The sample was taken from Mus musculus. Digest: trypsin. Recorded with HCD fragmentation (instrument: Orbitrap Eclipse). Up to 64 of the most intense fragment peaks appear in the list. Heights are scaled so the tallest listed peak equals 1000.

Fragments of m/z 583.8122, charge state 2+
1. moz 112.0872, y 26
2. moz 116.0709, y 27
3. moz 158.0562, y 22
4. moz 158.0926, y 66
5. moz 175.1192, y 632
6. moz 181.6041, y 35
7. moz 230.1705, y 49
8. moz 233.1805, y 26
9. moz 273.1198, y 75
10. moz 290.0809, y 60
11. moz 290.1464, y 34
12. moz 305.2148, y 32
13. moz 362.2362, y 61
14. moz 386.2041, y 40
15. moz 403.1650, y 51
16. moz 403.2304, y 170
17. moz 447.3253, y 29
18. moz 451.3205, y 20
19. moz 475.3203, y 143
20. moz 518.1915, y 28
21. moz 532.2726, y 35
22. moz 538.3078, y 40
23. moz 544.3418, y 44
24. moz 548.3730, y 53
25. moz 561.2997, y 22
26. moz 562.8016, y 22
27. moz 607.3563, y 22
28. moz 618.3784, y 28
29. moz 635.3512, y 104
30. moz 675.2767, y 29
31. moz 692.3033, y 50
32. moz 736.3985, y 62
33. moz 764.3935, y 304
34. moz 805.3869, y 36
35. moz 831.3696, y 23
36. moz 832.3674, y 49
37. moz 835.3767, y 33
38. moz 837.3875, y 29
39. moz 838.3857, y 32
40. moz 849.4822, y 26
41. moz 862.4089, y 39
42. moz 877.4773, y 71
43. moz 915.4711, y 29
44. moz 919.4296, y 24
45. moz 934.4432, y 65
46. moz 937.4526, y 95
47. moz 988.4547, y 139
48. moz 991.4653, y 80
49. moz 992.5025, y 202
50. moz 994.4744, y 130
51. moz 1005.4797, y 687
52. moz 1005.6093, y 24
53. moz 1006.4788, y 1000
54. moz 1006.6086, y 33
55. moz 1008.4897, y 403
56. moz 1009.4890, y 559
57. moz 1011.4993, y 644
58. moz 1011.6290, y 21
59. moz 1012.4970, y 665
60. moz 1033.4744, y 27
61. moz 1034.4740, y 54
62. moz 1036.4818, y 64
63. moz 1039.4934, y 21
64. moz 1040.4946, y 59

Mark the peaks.
m/z 175.12: y1 +R
m/z 290.15: y2 +D
m/z 403.23: y3 +L
m/z 532.27: y4 +E
m/z 692.30: y5 +C[+57.0215]
m/z 805.39: y6 +L
m/z 362.24: b1 +[+304.2071]-G
m/z 475.32: b2 +L
m/z 635.35: b3 +C[+57.0215]
m/z 764.39: b4 +E
m/z 877.48: b5 +L
m/z 992.50: b6 +D
m/z 158.09: y1-NH3
m/z 273.12: y2-NH3
m/z 386.20: y3-NH3
m/z 675.28: y5-NH3
m/z 447.33: a2
m/z 607.36: a3
m/z 736.40: a4
m/z 849.48: a5
m/z 403.17: int. LC[+57.0215]E
m/z 518.19: int. C[+57.0215]ELD
m/z 112.09: R-NH3 immonium
m/z 305.21: whole tag

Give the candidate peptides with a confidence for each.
{"[+304.2071]-GLC[+57.0215]ELDR": 0.99}